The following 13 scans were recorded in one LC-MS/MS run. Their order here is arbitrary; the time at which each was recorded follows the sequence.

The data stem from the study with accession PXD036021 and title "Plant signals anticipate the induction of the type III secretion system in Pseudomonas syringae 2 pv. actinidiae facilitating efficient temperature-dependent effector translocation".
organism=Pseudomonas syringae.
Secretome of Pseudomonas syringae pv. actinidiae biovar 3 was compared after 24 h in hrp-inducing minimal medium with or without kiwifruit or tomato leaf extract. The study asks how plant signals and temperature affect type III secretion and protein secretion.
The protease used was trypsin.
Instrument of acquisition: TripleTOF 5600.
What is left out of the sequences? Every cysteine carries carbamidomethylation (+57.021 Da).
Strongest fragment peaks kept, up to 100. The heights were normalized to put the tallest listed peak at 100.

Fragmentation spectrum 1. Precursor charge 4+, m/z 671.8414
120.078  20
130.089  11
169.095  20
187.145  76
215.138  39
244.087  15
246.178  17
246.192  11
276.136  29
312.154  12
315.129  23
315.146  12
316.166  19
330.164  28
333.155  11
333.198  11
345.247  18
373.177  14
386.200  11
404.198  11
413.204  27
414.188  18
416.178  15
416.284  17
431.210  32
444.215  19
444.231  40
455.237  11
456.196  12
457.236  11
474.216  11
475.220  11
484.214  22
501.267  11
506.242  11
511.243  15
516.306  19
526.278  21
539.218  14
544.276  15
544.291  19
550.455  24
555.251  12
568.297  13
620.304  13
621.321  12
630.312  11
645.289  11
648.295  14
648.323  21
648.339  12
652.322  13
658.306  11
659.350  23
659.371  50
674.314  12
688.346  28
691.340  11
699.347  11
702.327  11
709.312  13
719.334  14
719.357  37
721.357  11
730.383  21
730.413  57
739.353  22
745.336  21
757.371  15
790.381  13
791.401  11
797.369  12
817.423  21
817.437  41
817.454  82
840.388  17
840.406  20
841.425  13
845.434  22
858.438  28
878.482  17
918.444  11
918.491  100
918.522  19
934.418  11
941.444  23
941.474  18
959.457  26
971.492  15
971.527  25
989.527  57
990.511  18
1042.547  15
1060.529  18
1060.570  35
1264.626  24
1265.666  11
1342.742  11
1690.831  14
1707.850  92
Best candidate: TLDTLGSSTTPAFQGFAATSANEAVVK (confidence 99%)
Annotation:
120.078,imm F
169.095,internal PA
187.145,a2
215.138,b2
246.178,y2
312.154,b3-H2O
315.129,internal ANE
316.166,internal PAF
330.164,b3
333.155,internal FQG
345.247,y3
413.204,b4-H2O
416.284,y4
431.210,b4
526.278,b5-H2O
544.291,b5
659.371,y6
688.346,b7
730.413,y7
757.371,b8-H2O
817.437,y8
845.434,y17-H2O^2+
918.491,y9
959.457,b10-H2O
971.527,y10-H2O
989.527,y10
1042.547,y11-H2O
1060.570,y11
1264.626,y13
1690.831,y17-NH3
1707.850,y17
RT: 15.7 min

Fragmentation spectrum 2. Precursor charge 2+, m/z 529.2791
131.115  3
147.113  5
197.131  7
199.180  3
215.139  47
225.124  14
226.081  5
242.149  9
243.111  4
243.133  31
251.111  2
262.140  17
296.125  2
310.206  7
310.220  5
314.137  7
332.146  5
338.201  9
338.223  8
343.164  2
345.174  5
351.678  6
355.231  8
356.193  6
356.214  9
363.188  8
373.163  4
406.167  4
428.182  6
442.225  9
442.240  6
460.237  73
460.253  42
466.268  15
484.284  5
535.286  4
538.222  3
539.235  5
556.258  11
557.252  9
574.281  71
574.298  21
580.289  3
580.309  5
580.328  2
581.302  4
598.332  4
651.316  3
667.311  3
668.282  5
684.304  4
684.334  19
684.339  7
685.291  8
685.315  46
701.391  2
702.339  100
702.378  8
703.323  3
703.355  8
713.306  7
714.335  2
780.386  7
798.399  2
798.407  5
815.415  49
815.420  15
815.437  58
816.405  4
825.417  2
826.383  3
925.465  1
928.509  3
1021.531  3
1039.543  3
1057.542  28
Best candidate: ELIQNPTDK (confidence 99%)
Annotation:
147.113,y1
215.139,a2
225.124,b2-H2O
242.149,internal IQ
243.111,internal QN
243.133,b2
262.140,y2
338.201,b3-H2O
343.164,y6-NH3^2+
345.174,y3-H2O
351.678,y6^2+
355.231,internal LIQ
356.193,internal IQN
356.214,b3
363.188,y3
442.225,y4-H2O
460.237,y4
466.268,b4-H2O
484.284,b4
557.252,y5-NH3
574.281,y5
580.309,b5-H2O
581.302,b5-NH3
684.334,y6-H2O
685.315,y6-NH3
702.339,y6
798.399,y7-NH3
815.420,y7
928.509,y8
RT: 8.4 min

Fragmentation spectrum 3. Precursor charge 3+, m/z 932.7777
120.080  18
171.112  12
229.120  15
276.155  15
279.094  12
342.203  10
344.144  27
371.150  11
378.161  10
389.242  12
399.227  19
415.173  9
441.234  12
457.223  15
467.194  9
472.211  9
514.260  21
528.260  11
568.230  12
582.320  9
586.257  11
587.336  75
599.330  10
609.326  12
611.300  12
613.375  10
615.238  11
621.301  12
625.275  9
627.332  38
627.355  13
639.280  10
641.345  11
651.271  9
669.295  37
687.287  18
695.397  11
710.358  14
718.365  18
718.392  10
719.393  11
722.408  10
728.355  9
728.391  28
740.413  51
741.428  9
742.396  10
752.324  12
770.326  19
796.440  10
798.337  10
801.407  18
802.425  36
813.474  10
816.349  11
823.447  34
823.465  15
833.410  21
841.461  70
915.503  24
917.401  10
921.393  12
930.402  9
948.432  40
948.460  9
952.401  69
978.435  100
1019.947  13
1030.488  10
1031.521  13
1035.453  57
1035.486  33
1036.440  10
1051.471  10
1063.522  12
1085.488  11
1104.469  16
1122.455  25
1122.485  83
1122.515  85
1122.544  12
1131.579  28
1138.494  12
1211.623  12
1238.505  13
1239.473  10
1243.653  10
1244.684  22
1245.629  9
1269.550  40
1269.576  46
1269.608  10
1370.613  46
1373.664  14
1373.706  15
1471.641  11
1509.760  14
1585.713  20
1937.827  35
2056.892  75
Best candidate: AVLDDLLTPSGEGGTTFSSDDMPTLEK (confidence 99%)
Annotation:
120.080,imm F
171.112,b2
276.155,y2
342.203,internal DLL
344.144,internal LDD
389.242,y3
399.227,b4
441.234,internal PTLE
514.260,b5
587.336,y5
609.326,b6-H2O
627.332,b6
718.392,y6
722.408,b7-H2O
740.413,b7
813.474,a8
823.465,b8-H2O
833.410,y7
841.461,b8
921.393,y18-NH3^2+
948.432,y8
978.435,y19^2+
1019.947,y20-H2O^2+
1035.453,y9
1085.488,y21^2+
1104.469,y10-H2O
1122.485,y10
1211.623,b12
1269.576,y11
1370.613,y12
1471.641,y13
1509.760,b16-H2O
1585.713,y15
1937.827,y19-H2O
2056.892,y20
RT: 17.9 min

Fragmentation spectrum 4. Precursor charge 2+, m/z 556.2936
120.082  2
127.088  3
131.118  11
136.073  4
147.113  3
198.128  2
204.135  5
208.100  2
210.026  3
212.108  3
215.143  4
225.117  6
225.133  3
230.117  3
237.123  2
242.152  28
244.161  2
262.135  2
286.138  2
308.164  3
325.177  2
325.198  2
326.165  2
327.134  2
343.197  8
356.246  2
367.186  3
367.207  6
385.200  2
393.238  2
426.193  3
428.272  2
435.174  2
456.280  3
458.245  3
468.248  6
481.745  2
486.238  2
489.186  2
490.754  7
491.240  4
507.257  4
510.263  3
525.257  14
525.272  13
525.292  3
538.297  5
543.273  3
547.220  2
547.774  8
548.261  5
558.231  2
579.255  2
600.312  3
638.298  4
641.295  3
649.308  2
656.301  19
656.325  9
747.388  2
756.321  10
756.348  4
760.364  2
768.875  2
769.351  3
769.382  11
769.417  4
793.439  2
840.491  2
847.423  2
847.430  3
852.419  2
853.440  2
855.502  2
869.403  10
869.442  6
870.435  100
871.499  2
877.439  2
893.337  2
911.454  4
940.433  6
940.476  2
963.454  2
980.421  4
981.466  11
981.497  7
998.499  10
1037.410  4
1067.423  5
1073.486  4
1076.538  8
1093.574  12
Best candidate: LQTLMGTYGK (confidence 99%)
Annotation:
136.073,imm Y
147.113,y1
204.135,y2
242.152,b2
326.165,b3-NH3
343.197,b3
385.200,y7^2+
456.280,b4
468.248,y4
490.754,y9-H2O^2+
491.240,y9-NH3^2+
507.257,y5-H2O
525.272,y5
547.774,precursor-NH3^2+
638.298,y6-H2O
656.301,y6
769.382,y7
852.419,y8-H2O
870.435,y8
981.466,y9-NH3
998.499,y9
RT: 10.7 min

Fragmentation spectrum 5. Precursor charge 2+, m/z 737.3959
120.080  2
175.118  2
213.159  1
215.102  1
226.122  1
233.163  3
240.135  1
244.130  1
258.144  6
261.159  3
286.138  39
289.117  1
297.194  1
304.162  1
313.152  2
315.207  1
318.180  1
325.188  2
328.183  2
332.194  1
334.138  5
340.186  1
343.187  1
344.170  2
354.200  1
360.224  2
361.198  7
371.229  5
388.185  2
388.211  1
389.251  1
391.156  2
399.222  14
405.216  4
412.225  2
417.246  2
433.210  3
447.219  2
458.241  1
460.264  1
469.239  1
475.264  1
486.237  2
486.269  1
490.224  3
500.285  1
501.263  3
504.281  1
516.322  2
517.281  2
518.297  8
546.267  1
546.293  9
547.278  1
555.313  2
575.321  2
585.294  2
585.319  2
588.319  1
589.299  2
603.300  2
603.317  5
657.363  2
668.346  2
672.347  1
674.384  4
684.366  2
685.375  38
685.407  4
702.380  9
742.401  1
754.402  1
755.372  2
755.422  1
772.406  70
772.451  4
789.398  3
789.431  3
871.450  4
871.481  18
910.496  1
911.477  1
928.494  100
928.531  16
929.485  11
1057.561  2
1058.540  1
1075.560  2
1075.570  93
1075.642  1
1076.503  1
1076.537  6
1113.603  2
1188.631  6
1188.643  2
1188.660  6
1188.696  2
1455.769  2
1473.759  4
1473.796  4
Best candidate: ADVLFGVSPAGVWR (confidence 99%)
Annotation:
120.080,imm F
175.118,y1
213.159,internal VL
215.102,internal DV
233.163,internal LF-CO
244.130,internal GVS
258.144,a3
261.159,internal LF
286.138,b3
304.162,internal FGV
313.152,internal SPAG
318.180,internal LFG
325.188,internal PAGV
328.183,internal DVL
343.187,y2-H2O
344.170,y2-NH3
360.224,internal VLF
361.198,y2
371.229,a4
399.222,b4
417.246,internal VLFG
460.264,y3
517.281,y4
518.297,a5
546.293,b5
575.321,a6
585.294,b6-H2O
588.319,y5
603.317,b6
668.346,y6-NH3
674.384,a7
684.366,b7-H2O
685.375,y6
702.380,b7
754.402,y7-H2O
755.372,y7-NH3
772.406,y7
871.481,y8
910.496,y9-H2O
911.477,y9-NH3
928.494,y9
1057.561,y10-H2O
1058.540,y10-NH3
1075.570,y10
1113.603,b12
1188.660,y11
RT: 17.2 min

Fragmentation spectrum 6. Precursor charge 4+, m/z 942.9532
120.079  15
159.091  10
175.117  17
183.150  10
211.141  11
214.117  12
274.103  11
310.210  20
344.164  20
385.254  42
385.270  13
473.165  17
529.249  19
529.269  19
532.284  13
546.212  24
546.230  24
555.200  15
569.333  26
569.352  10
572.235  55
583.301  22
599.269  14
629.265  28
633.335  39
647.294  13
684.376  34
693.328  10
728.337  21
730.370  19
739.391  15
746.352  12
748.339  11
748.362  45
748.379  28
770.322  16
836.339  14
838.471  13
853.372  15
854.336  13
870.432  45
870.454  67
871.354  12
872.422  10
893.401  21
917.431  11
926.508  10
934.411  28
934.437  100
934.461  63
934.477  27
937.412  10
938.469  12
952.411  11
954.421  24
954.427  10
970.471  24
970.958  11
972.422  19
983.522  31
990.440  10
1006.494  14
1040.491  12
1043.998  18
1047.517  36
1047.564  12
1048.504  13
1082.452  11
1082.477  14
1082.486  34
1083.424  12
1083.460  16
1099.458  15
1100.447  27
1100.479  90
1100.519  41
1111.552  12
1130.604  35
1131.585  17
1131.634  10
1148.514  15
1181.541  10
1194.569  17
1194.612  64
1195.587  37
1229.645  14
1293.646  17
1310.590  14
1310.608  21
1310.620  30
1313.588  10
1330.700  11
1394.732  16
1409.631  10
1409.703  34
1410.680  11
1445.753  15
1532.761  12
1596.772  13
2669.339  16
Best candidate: VNENDPTTTQPLVSADFPVM[Oxidation]SDTVFIWDTM[Oxidation]PLR (confidence 99%)
Annotation:
120.079,imm F
159.091,imm W
175.117,y1
183.150,internal PL-CO
211.141,internal PL
214.117,b2
274.103,internal SAD
310.210,internal PLV
344.164,internal PVM[Oxidation]
385.254,y3
532.284,y4
555.200,b5-NH3
572.235,b5
583.301,internal PLVSAD
633.335,y5
730.370,y6-H2O
748.362,y6
770.322,b7
853.372,b8-H2O
854.336,b8-NH3
872.422,y14^2+
917.431,y7-NH3
934.437,y7
938.469,y16-CH4SO^2+
954.421,b9-H2O
970.471,y16^2+
972.422,b9
983.522,y8-CH4SO
1043.998,y17^2+
1047.517,y8
1082.477,b10-H2O
1083.460,b10-NH3
1100.479,b10
1194.612,y9
1293.646,y10
1310.620,b12
1394.732,y11
1409.703,b13
1532.761,y13-CH4SO
1596.772,y13
2669.339,y23
RT: 20.6 min

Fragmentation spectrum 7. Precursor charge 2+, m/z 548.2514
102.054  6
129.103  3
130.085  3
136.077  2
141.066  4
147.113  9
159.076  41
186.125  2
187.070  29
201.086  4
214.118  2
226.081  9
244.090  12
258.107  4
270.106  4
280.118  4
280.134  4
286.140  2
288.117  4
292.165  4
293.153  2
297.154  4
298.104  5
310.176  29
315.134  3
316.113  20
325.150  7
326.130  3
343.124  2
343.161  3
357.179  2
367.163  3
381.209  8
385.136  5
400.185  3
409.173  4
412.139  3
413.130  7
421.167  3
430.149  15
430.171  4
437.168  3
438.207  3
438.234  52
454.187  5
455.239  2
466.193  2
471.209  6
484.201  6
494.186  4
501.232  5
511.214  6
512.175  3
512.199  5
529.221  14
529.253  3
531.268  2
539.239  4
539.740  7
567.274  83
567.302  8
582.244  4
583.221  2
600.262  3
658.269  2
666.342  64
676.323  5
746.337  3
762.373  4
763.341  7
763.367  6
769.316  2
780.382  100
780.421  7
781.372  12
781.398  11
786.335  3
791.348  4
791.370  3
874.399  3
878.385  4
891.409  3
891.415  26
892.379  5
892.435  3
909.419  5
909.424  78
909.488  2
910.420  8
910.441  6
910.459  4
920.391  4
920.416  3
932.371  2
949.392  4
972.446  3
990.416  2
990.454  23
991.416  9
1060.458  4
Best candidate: DAENVEGAYK (confidence 99%)
Annotation:
102.054,imm E
129.103,y1-H2O
130.085,y1-NH3
136.077,imm Y
147.113,y1
159.076,a2
187.070,b2
201.086,internal AE
214.118,internal NV
226.081,internal EN-H2O
244.090,internal EN
258.107,internal EGA
286.140,internal VEG
288.117,a3
292.165,y2-H2O
293.153,y2-NH3
298.104,b3-H2O
310.176,y2
316.113,b3
325.150,internal ENV-H2O
343.161,internal ENV
381.209,y3
412.139,b4-H2O
413.130,b4-NH3
421.167,internal EGAY
430.149,b4
438.234,y4
511.214,b5-H2O
512.199,b5-NH3
529.221,b5
539.239,precursor-H2O^2+
539.740,precursor-NH3^2+
567.274,y5
658.269,b6
666.342,y6
762.373,y7-H2O
763.367,y7-NH3
780.382,y7
786.335,b8
891.415,y8-H2O
909.424,y8
910.420,y8 13C
932.371,b9-NH3
949.392,b9
RT: 5.7 min

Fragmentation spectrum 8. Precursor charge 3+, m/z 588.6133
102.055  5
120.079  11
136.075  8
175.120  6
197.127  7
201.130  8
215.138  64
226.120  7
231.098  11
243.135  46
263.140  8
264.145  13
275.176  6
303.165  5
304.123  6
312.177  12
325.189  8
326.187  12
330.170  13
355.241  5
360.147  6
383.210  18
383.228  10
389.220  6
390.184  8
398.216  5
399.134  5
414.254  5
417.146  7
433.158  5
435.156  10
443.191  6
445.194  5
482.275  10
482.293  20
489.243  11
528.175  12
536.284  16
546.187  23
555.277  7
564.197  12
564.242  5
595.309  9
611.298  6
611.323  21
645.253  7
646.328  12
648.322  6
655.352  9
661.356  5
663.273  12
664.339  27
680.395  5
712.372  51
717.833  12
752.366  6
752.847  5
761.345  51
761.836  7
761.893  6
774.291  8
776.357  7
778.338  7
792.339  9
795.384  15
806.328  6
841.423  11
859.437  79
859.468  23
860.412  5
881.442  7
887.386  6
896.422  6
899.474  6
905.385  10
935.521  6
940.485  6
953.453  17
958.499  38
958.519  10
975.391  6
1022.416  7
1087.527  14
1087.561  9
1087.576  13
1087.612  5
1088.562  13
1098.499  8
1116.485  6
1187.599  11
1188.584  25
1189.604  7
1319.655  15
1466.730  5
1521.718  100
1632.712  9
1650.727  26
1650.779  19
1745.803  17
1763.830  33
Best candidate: LESDMTEVFTEVAHR (confidence 99%)
Annotation:
102.055,imm E
120.079,imm F
175.120,y1
215.138,a2
231.098,internal TE
243.135,b2
312.177,y2
330.170,b3
383.210,y3
435.156,internal SDMT
445.194,b4
482.275,y4
611.323,y5
712.372,y6
717.833,y12^2+
752.847,y13-NH3^2+
761.345,y13^2+
806.328,b7
841.423,y7-H2O
859.437,y7
887.386,b8-H2O
905.385,b8
940.485,y8-H2O
958.519,y8
1087.561,y9
1188.584,y10
1319.655,y11
1521.718,y13
1632.712,y14-H2O
1650.727,y14
1763.830,precursor
RT: 14.4 min

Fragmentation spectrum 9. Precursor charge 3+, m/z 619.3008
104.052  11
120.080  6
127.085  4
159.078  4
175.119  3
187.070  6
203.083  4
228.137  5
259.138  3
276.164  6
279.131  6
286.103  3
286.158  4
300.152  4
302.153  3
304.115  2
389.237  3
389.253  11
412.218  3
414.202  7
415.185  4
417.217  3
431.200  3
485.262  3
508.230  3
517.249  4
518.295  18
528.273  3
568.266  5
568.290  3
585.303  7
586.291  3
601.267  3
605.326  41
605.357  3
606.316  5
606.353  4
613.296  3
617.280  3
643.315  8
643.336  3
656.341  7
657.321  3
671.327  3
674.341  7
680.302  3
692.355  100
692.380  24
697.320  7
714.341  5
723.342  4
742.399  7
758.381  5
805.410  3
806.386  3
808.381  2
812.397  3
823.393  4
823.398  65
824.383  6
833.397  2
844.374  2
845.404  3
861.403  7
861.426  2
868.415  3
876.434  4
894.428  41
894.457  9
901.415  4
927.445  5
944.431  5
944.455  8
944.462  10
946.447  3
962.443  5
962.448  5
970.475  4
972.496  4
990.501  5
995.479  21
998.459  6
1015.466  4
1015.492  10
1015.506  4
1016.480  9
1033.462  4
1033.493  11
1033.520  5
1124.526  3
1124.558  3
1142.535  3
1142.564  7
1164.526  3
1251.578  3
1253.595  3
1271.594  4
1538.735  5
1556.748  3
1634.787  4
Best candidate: DALNKEFSQMSSELTR (confidence 99%)
Annotation:
104.052,imm M
120.080,imm F
159.078,a2
175.119,y1
187.070,b2
259.138,y2-NH3
276.164,y2
286.103,internal SSE-H2O
300.152,b3
304.115,internal SSE
389.253,y3
414.202,b4
517.249,b9^2+
518.295,y4
605.326,y5
613.296,precursor-H2O^3+
617.280,b11-H2O^2+
643.336,a6
671.327,b6
674.341,y6-H2O
692.355,y6
806.386,y7-NH3
823.398,y7
1015.492,b9-H2O
1016.480,b9-NH3
1033.493,b9
1164.526,b10
1251.578,b11
1538.735,y13-H2O
1556.748,y13
RT: 16.9 min

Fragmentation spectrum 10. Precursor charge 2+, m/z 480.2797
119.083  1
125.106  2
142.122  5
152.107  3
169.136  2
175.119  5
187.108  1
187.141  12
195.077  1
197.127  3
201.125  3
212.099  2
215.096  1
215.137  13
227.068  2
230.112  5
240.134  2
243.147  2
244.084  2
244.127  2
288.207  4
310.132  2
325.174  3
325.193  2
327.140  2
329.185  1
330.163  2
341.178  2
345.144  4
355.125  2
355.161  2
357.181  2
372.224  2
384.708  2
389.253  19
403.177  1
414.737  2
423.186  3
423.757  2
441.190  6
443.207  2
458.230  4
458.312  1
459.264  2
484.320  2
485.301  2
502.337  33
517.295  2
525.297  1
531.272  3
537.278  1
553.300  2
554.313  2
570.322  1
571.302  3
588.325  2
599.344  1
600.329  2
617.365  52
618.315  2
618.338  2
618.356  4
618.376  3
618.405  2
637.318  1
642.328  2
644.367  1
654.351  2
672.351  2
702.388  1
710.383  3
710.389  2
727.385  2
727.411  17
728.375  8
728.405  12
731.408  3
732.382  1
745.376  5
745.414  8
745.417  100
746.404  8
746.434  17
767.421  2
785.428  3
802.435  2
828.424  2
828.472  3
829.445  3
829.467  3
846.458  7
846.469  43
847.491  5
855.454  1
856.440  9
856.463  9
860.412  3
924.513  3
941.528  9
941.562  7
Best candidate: LTQDLTLR (confidence 99%)
Annotation:
175.119,y1
187.141,a2
197.127,b2-H2O
215.137,b2
230.112,internal TQ
288.207,y2
325.193,b3-H2O
330.163,internal DLT
372.224,y3-NH3
389.253,y3
414.737,y7-H2O^2+
441.190,b4-NH3
458.230,b4
484.320,y4-H2O
485.301,y4-NH3
502.337,y4
553.300,b5-H2O
571.302,b5
599.344,y5-H2O
600.329,y5-NH3
617.365,y5
654.351,b6-H2O
672.351,b6
727.411,y6-H2O
728.405,y6-NH3
745.417,y6
767.421,b7-H2O
785.428,b7
828.472,y7-H2O
829.445,y7-NH3
846.469,y7
RT: 9.4 min

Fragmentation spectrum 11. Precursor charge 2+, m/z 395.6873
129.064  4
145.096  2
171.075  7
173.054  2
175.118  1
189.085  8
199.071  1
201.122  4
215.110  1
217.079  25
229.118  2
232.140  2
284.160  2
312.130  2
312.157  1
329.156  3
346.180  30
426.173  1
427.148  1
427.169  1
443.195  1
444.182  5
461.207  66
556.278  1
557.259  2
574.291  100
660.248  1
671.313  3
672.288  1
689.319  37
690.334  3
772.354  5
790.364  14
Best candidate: TDIDNGR (confidence 99%)
Annotation:
175.118,y1
189.085,a2
199.071,b2-H2O
201.122,internal DI-CO
215.110,y2-NH3
217.079,b2
229.118,internal DI
232.140,y2
312.157,b3-H2O
329.156,y3-NH3
346.180,y3
443.195,y4-H2O
444.182,y4-NH3
461.207,y4
556.278,y5-H2O
557.259,y5-NH3
574.291,y5
671.313,y6-H2O
672.288,y6-NH3
689.319,y6
790.364,precursor
RT: 2.5 min

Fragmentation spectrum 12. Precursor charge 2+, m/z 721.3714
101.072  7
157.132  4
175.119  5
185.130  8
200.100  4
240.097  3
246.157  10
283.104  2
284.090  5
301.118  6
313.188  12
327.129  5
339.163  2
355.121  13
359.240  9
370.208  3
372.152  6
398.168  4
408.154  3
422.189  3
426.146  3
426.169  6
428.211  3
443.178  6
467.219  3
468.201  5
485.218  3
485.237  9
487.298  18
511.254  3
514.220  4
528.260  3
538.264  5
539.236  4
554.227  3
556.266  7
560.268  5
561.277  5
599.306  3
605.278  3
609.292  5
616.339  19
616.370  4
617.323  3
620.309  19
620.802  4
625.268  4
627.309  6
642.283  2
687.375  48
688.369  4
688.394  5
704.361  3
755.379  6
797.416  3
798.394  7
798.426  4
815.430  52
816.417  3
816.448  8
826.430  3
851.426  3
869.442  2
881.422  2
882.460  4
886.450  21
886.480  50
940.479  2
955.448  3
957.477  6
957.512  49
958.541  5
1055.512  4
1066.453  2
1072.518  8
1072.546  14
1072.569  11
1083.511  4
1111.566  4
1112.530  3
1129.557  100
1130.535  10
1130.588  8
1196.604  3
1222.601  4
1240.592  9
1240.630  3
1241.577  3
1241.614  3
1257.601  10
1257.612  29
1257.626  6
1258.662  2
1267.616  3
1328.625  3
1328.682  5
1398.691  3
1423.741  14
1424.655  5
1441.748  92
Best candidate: LAQGDAAQAEQLAR (confidence 99%)
Annotation:
101.072,imm Q
157.132,a2
175.119,y1
185.130,b2
246.157,y2
313.188,b3
359.240,y3
370.208,b4
372.152,internal AQGD
467.219,b5-H2O
468.201,b5-NH3
485.237,b5
487.298,y4
528.260,y10-NH3^2+
538.264,b6-H2O
539.236,b6-NH3
556.266,b6
599.306,y5-NH3
609.292,b7-H2O
616.339,y5
620.309,y12-H2O^2+
620.802,y12-NH3^2+
627.309,b7
687.375,y6
755.379,b8
797.416,y7-H2O
798.426,y7-NH3
815.430,y7
869.442,y8-NH3
886.480,y8
940.479,y9-NH3
955.448,b10
957.512,y9
1055.512,y10-NH3
1072.546,y10
1083.511,b11
1111.566,y11-H2O
1112.530,y11-NH3
1129.557,y11
1196.604,b12
1240.592,y12-NH3
1257.612,y12
1267.616,b13
1328.682,y13
1441.748,precursor
RT: 9.0 min

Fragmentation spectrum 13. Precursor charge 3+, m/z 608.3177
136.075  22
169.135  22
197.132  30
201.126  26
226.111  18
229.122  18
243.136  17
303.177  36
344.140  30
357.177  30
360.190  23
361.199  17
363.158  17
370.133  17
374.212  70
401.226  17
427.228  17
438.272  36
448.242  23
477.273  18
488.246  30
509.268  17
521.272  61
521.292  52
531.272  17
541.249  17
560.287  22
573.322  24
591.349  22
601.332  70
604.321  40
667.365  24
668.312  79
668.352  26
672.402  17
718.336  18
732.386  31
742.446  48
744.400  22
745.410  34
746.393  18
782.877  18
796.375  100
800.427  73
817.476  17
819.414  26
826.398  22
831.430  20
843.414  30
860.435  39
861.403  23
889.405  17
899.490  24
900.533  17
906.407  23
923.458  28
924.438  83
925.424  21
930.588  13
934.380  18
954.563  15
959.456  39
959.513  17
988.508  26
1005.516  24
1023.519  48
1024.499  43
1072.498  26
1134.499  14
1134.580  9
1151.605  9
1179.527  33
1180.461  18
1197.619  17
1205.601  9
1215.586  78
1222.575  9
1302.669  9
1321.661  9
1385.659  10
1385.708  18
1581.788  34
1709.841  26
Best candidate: LGAPVYAQVQQM[Oxidation]FAQR (confidence 99%)
Annotation:
136.075,imm Y
303.177,y2
360.190,internal PVY
374.212,y3
427.228,internal AQVQ
438.272,b5
521.292,y4
601.332,b6
604.321,y5-CH4SO
668.312,y5
782.877,y13-NH3^2+
796.375,y6
800.427,b8
860.435,y7-CH4SO
899.490,b9
924.438,y7
1023.519,y8
1302.669,b12
1321.661,y11-CH4SO
1385.659,y11
1581.788,y13
1709.841,y15
RT: 13.8 min